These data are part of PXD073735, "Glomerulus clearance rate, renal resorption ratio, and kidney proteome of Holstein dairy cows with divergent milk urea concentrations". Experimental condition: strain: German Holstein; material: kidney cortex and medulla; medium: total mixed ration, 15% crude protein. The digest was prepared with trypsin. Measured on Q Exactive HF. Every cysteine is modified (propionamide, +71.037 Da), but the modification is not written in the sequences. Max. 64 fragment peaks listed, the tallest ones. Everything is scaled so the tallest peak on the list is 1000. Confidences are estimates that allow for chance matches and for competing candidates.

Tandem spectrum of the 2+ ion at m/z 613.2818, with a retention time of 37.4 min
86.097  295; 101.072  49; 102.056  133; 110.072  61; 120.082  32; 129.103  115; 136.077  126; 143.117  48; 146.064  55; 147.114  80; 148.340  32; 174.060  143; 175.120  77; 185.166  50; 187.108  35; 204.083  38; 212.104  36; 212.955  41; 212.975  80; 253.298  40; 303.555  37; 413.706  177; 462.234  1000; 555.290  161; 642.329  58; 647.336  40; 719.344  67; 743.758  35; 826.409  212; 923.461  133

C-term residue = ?
R = arginine.

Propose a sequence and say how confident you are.
(ac)-MEPPSSPGPER (confident, 99%)

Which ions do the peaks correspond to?
102.056: imm(E)
146.064: a1+
174.060: b1+
175.120: y1+
413.706: y8++
462.234: y9++
555.290: y5+
642.329: y6+
826.409: y8+
923.461: y9+

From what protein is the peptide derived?
Lipid droplet-regulating VLDL assembly factor AUP1 (AUP1, Q3ZC65), residues 1 to 11.

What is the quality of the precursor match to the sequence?
Theoretical m/z = 613.2795, thus error = +3.7 ppm.